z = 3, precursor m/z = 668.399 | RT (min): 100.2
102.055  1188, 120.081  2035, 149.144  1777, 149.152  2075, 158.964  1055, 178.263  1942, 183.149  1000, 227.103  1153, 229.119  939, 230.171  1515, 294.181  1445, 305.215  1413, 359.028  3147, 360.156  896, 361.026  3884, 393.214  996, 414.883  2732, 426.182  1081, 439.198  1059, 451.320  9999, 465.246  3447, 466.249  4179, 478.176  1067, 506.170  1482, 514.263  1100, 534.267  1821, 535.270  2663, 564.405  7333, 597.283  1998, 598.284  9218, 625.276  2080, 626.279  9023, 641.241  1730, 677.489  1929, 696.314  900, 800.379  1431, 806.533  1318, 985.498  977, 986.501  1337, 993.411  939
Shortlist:
  ISNAQLQTELVEILK[TMTpro] [0.90]
Modifications: a TMTpro tag on K15 | Formula: C83[13C]7H156N20[15N]2O28 | Bond coverage: 6 of 14 | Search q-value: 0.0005 | From protein: Cullin-5 (Cul5, Q9D5V5) | Taxon: Mus musculus | Precursor neutral mass: 2002.175 Da | Stretches of unproven order: I1-Q5, L6-E9, L10-V11
Annotation: 102.06: imm E, 305.22: cleaved tag, 451.32: y1, 514.26: b5, 564.41: y2, 677.49: y3, 806.53: y4, 985.50: b9

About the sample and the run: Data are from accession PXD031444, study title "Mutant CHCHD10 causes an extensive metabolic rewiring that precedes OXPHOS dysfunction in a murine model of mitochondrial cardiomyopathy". In terms of species, the sample is from Mus musculus. Sample conditions: material: heart. The protease here was trypsin. Fragmentation: HCD; instrument: Orbitrap Fusion Lumos.